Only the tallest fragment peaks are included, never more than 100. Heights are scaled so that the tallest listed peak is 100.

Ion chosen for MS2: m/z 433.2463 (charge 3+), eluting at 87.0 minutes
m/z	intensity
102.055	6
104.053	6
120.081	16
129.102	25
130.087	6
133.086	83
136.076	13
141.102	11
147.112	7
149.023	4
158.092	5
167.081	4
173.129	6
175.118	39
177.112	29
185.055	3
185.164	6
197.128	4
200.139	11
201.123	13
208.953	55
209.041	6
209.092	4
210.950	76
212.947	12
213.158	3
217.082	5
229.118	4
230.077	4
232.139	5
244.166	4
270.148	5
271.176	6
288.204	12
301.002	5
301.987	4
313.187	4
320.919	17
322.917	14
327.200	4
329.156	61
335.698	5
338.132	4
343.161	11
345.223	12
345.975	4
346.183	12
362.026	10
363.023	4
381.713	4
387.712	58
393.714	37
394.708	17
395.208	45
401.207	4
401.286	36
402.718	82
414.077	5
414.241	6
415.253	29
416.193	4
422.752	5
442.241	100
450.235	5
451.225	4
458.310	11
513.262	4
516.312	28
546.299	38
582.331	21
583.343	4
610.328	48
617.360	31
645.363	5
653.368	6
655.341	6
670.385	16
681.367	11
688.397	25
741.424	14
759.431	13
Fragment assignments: [(175.12, "y1"), (288.20, "y2"), (401.29, "y3"), (516.31, "y4"), (617.36, "y5"), (688.40, "y6"), (759.43, "y7"), (329.16, "b3"), (442.24, "b4"), (270.15, "b5++"), (610.33, "b6"), (681.37, "b7"), (158.09, "y1-NH3"), (271.18, "y2-NH3"), (670.39, "y6-H2O"), (335.70, "y6-H2O++"), (741.42, "y7-H2O"), (582.33, "a6"), (653.37, "a7")]
Candidate: RGDLPAATDILR 99%
Mods: none | Error: +1.6 ppm | Share of listed intensity explained: 35% | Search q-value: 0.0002 | Precursor neutral mass: 1296.717 Da | Residues whose order the peaks leave open: R1-D3

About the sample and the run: Enzymatic digestion was performed using trypsin. Fragmentation was carried out by HCD, with Q Exactive HF as the instrument.